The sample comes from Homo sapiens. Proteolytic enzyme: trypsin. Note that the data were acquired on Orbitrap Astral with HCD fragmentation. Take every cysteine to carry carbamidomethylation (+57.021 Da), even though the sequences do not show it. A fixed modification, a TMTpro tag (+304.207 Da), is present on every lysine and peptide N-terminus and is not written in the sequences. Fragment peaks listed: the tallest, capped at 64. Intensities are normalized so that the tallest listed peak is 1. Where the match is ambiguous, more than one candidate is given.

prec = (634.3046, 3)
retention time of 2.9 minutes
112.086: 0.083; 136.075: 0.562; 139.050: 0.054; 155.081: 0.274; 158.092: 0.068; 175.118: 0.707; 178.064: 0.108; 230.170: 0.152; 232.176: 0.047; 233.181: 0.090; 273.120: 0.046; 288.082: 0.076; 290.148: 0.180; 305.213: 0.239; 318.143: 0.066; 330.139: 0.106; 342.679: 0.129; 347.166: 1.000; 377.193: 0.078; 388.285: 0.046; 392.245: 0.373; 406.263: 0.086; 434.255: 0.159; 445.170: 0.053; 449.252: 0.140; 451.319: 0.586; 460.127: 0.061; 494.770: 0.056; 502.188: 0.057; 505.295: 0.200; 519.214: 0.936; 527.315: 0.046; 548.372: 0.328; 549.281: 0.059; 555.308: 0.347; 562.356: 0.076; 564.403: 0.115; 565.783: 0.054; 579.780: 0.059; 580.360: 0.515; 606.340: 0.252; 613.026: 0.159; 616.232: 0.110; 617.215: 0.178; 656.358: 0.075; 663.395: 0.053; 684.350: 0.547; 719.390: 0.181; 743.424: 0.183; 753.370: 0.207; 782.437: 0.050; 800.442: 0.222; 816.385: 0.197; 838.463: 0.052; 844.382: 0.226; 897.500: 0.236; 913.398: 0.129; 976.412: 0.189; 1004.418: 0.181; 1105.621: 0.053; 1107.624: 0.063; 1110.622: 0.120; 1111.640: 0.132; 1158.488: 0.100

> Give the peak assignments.
imm(Y) = 136.075 | cleaved tag = 305.213 | int. PGY = 318.143 | b1 = 392.245 | y5^2 = 449.252 | y1 = 451.319 | a2 = 527.315 | b2 = 555.308 | y2-H2O = 562.356 | y2 = 580.360 | a3 = 656.358 | b3 = 684.350 | y3 = 743.424 | y4-H2O = 782.437 | y4 = 800.442 | a4 = 816.385 | b4 = 844.382 | y5 = 897.500 | a5 = 976.412 | b5 = 1004.418 | b7 = 1158.488

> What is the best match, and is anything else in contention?
#1 SYECCPGYEK - 99%

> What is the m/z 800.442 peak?
Peak m/z 800.442 -> y4: the last 4 residues (GYEK), charge 1+.